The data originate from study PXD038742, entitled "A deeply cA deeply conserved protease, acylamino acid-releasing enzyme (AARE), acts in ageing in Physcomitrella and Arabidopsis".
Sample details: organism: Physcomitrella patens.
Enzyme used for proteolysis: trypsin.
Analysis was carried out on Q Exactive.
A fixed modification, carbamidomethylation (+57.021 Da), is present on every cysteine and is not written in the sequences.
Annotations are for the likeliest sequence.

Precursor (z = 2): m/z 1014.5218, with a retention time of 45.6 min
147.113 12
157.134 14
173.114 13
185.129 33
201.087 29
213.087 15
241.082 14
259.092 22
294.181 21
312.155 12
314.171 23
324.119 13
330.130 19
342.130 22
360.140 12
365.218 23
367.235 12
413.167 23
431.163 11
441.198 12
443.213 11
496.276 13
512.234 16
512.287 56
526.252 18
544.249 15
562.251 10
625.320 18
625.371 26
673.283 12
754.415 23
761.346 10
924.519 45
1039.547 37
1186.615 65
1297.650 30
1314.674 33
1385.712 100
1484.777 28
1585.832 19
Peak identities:
147.113  y1
157.134  a2
185.129  b2
201.087  int AE
241.082  int EE-H2O
259.092  int EE
294.181  y2
314.171  b3
330.130  int AEE
342.130  int EET-H2O
360.140  int EET
365.218  y3
443.213  b4
512.287  y4
526.252  b5-H2O
625.320  b6-H2O
625.371  y5
754.415  y6
924.519  y8
1039.547  y9
1186.615  y10
1297.650  y11-NH3
1314.674  y11
1385.712  y12
1484.777  y13
1585.832  y14
First choice: LAEETVAQFDGLEIFAFK
Match confidence: 0.99
PTMs: none
Formula: C95H142N20O29
Precursor error: +1.9 ppm
Backbone bonds with an ion: 15 of 17
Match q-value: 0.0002
Protein match: Uncharacterized protein (LOC112292617, A0A2K1JD40)
Protein positions: 342-359
Observed mass: 2027.029 Da